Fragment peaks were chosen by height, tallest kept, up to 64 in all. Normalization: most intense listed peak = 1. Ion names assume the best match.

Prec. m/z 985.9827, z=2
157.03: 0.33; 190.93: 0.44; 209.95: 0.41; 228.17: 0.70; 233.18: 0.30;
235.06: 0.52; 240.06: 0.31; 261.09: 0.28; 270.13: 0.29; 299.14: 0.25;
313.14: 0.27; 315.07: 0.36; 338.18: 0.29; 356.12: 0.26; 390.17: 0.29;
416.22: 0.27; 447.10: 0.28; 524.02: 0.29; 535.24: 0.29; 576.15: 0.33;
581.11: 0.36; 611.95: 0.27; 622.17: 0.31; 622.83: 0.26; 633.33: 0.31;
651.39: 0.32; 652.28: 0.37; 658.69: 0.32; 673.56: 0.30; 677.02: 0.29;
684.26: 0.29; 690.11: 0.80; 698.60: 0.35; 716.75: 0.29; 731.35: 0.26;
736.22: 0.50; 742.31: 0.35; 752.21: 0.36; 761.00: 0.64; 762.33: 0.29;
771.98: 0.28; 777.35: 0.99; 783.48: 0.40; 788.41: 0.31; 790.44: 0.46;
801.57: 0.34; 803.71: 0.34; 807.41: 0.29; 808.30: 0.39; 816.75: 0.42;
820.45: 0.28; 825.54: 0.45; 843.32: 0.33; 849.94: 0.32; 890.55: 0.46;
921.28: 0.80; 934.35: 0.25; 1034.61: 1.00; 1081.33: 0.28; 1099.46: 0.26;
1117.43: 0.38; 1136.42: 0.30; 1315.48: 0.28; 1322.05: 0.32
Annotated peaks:
| m/z | ion |
|---|---|
| 190.93 | y2 |
| 209.95 | b2-H2O |
| 228.17 | b2 |
| 313.14 | a3 |
| 338.18 | y3 |
| 535.24 | b5 |
| 622.17 | b6 |
| 736.22 | b7 |
| 762.33 | y7-NH3 |
| 807.41 | b8 |
| 921.28 | b9 |
| 1034.61 | b10 |
| 1117.43 | b11-H2O |
Sequence: LNIGHSNANITGEQALFDG 0.99
Explained intensity: 25%
Cleavages seen: 9 of 18

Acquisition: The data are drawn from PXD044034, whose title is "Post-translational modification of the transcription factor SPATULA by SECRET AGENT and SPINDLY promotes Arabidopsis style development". Derived from Arabidopsis thaliana. The sample: material: inflorescence. Cleavage enzyme: trypsin. Fragmentation by HCD; spectra measured on Orbitrap Fusion. MS2 resolution: low (0.5 m/z tolerance).